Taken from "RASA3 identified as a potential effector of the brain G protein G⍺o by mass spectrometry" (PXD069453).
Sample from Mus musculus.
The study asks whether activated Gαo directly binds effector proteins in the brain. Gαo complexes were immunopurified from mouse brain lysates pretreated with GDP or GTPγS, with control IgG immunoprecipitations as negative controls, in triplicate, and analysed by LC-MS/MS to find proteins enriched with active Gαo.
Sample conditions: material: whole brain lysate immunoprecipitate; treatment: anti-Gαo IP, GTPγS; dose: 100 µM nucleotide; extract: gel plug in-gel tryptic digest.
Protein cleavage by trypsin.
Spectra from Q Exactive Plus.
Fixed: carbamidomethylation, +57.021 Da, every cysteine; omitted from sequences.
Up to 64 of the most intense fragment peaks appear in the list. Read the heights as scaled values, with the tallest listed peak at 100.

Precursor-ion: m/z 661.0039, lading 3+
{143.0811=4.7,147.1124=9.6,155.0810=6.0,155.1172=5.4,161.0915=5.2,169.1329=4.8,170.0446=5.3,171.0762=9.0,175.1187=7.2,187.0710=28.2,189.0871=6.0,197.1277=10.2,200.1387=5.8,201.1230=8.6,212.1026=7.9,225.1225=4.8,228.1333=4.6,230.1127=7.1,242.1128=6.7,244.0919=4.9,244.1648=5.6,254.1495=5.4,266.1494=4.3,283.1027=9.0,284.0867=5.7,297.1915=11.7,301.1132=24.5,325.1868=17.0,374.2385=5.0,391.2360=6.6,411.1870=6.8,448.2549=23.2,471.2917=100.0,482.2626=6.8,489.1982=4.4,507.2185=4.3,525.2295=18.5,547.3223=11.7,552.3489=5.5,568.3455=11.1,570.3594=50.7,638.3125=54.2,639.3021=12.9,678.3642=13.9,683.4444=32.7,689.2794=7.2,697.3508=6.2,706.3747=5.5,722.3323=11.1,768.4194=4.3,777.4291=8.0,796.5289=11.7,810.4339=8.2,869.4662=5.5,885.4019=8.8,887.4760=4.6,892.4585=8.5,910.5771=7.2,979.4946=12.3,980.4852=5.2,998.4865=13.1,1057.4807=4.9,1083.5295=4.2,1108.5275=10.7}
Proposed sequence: STASLLATQESDVMVGPFK
How sure: confident, 99%
PTMs: none
Formula: C86H141N21O30S
Share of listed intensity explained: 18%
Cleavages seen: 10 of 18
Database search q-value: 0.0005
From protein: PALM2-AKAP2 fusion protein (Pakap, O54931)
Species: Mus musculus
Assigned peaks:
y1+ +K 147.1124
y3+ +PF 391.2360
y4+ +G 448.2549
y5+ +V 547.3223
y6+ +M 678.3642
y7+ +V 777.4291
y8+ +D 892.4585
y9+ +S 979.4946
y10+ +E 1108.5275
b2+ +ST 189.0871
b2-H2O+ 171.0762
b3-H2O+ 242.1128
a2+ 161.0915